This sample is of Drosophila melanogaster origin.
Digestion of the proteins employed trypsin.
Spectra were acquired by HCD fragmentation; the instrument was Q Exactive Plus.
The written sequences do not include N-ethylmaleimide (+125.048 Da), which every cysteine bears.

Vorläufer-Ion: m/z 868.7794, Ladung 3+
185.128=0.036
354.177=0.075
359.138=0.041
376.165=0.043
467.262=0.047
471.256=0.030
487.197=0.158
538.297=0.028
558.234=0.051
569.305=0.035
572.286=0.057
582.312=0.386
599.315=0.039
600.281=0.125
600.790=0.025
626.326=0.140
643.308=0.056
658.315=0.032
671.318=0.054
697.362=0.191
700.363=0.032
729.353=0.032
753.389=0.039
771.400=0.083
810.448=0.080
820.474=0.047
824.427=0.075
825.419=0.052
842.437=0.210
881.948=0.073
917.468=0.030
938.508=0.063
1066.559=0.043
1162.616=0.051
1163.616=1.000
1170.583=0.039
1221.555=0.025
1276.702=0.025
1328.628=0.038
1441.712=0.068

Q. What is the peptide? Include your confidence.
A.
- AITGQQTAAPNM(ox)QIPGAQIAGGAQQR(+10) [high, 99%]

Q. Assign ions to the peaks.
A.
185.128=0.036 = b2
354.177=0.075 = int. AAPN
359.138=0.041 = int. PNM(ox)
376.165=0.043 = unknown
467.262=0.047 = int. PGAQI
471.256=0.030 = b5
487.197=0.158 = int. PNM(ox)Q
538.297=0.028 = int. PGAQIA
558.234=0.051 = unknown
569.305=0.035 = y5
572.286=0.057 = unknown
582.312=0.386 = y12(2+)
599.315=0.039 = b6
600.281=0.125 = int. PNM(ox)QI
600.790=0.025 = unknown
626.326=0.140 = y6
643.308=0.056 = unknown
658.315=0.032 = unknown
671.318=0.054 = unknown
697.362=0.191 = y7
700.363=0.032 = b7
729.353=0.032 = unknown
753.389=0.039 = b8-18
771.400=0.083 = b8
810.448=0.080 = y8
820.474=0.047 = unknown
824.427=0.075 = b9-18
825.419=0.052 = unknown
842.437=0.210 = b9
881.948=0.073 = y17(2+)
917.468=0.030 = y18(2+)
938.508=0.063 = y9
1066.559=0.043 = y11
1162.616=0.051 = unknown
1163.616=1.000 = y12
1170.583=0.039 = unknown
1221.555=0.025 = unknown
1276.702=0.025 = y13
1328.628=0.038 = b13
1441.712=0.068 = b14

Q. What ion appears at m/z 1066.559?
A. Assignment for m/z 1066.559: y11, i.e. the last 11 residues (GAQIAGGAQQR), charge 1+.

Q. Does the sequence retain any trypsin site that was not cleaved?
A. No, none.

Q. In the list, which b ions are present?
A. b2, b5, b6, b7, b8, b9, b13 and b14.